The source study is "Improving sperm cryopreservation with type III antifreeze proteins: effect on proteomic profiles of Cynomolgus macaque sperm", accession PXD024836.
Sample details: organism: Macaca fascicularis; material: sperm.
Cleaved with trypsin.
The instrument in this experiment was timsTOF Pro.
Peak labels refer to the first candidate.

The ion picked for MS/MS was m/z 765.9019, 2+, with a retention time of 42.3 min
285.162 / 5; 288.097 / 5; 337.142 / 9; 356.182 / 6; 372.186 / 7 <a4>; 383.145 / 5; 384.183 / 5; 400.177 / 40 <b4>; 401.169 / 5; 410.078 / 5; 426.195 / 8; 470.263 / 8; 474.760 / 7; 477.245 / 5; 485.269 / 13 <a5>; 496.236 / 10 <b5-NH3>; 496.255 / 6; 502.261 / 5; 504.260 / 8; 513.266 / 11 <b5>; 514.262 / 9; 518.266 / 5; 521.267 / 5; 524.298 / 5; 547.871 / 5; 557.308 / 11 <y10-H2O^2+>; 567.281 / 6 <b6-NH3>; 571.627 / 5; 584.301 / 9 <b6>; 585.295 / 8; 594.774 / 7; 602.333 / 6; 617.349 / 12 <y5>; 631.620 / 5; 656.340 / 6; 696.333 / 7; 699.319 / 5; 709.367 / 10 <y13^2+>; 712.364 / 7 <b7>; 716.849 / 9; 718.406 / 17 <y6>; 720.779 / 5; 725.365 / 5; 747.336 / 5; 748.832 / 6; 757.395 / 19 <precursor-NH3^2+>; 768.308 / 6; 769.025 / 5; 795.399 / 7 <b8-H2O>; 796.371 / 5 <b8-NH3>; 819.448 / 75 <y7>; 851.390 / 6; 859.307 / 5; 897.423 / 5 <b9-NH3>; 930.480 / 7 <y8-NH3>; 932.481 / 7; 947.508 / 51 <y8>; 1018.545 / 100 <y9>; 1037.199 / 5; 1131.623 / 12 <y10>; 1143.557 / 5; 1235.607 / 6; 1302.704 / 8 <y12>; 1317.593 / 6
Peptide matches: {"IDGNIAQTTLDITR": 0.99}
Mods: none
Elemental formula: C64H111N19O24
Calculated monoisotopic mass: 1529.8049 Da
Share of listed intensity explained: 64%
Bonds covered: 8 of 13
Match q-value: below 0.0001
Neutral mass: 1529.789 Da
Order not shown by the fragments: G3-N4, L10-R14